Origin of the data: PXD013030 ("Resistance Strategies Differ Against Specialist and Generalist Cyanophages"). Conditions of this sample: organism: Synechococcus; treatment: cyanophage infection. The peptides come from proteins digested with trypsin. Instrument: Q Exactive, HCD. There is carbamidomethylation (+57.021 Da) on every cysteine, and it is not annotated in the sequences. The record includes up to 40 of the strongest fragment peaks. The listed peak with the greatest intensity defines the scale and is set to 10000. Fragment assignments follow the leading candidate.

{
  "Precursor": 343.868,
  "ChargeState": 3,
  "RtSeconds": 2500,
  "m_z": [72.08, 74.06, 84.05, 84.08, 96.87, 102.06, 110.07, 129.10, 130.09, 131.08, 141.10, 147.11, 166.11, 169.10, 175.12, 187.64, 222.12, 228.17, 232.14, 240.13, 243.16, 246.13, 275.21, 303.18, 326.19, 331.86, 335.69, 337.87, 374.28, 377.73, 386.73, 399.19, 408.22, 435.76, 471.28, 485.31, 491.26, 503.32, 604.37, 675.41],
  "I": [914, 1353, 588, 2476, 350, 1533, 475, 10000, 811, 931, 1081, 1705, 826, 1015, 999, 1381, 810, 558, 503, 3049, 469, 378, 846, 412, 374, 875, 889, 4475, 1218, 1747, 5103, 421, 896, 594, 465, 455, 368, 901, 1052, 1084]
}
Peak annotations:
147.11 → y1
74.06 → y1^2+
275.21 → y2
374.28 → y3
187.64 → y3^2+
503.32 → y4
604.37 → y5
675.41 → y6
386.73 → y7^2+
129.10 → y1-18
130.09 → y1-17
485.31 → y4-18
243.16 → y4-18^2+
377.73 → y7-18^2+
240.13 → b2-18
169.10 → b3-18^2+
408.22 → b4-18
102.06 → a1
337.87 → p-18^3+
228.17 → internal-VK
399.19 → internal-PATE
72.08 → imm V
84.05 → imm E-18
84.08 → imm K-17
Leading candidate: EKPATEVKK
Confidence in the match: fairly confident
Molecular formula: C45H80N12O15
Theoretical neutral mass: 1028.5866 Da
Cleavages seen: 7 of 8
Observed mass: 1028.582 Da
Residues the ladder does not order: E1-K2